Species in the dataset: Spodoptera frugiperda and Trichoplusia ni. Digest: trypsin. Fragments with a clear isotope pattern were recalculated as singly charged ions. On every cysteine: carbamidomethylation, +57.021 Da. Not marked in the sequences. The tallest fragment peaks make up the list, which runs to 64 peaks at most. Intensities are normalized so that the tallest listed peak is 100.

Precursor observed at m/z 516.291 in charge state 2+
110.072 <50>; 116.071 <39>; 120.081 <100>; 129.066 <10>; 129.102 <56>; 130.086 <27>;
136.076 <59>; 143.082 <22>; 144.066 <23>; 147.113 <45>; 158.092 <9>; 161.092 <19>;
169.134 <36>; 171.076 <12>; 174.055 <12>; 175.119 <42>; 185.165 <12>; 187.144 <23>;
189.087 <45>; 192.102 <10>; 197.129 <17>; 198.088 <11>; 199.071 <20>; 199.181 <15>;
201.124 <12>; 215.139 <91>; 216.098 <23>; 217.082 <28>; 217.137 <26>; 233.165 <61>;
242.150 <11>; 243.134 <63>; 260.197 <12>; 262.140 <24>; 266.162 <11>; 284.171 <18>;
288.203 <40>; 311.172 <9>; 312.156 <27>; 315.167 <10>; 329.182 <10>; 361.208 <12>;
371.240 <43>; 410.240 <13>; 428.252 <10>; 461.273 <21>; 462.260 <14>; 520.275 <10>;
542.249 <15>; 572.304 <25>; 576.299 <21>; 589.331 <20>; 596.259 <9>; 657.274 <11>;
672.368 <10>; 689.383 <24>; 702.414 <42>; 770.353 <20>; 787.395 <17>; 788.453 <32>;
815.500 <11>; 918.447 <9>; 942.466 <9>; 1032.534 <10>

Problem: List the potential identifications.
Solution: DTILQSNLK
Posterior probability: 99%
Other contenders: none

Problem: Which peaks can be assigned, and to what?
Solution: 129.102 is y1-H2O | 130.086 is y1-NH3 | 147.113 is y1 | 189.087 is a2 | 199.071 is b2-H2O | 217.082 is b2 | 260.197 is y2 | 311.172 is int(LQS-H2O) | 312.156 is b3-H2O | 315.167 is int(SNL) | 329.182 is int(LQS) | 461.273 is y4 | 572.304 is y5-NH3 | 589.331 is y5 | 702.414 is y6 | 815.500 is y7